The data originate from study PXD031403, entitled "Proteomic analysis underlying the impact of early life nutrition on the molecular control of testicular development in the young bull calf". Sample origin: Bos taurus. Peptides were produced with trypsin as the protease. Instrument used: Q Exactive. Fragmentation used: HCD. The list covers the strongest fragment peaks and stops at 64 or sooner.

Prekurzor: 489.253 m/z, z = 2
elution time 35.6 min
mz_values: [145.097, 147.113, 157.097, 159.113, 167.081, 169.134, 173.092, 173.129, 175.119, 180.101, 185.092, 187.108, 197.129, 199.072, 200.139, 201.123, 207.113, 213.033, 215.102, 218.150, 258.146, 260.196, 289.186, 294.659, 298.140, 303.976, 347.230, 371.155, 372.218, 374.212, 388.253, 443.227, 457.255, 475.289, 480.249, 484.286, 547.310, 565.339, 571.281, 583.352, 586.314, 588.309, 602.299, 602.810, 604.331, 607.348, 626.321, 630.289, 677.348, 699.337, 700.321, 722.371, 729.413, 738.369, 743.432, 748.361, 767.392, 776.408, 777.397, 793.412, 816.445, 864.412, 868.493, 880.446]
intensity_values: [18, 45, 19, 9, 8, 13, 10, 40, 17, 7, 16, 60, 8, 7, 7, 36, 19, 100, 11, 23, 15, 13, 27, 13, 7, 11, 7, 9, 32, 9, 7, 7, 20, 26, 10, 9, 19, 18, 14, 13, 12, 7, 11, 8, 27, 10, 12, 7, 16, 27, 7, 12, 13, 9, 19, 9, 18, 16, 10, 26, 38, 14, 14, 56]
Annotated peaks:
  880.446 y8
  147.113 y1
  816.445 y8-CH4SO
  793.412 y7
  457.255 parent-CH4SO++
  157.097 a2
  767.392 b8-CH4SO
  185.092 b2
  729.413 y7-CH4SO
  260.196 y2
  722.371 y6
  607.348 y5
  480.249 parent-H2O++
  371.155 b4
  167.081 b2-H2O
  347.230 y3
Possible peptides:
#1 PSADLM(+15.99)SLK - high
Cleavages seen: 7 of 8 | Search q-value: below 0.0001 | From protein: sphinganine-1-phosphate aldolase (SGPL1, A0A3Q1LM94) | Residues: 2-10 | Taxon: Bos taurus | Precursor neutral mass: 976.491 Da | Stretches of unproven order: L5-M6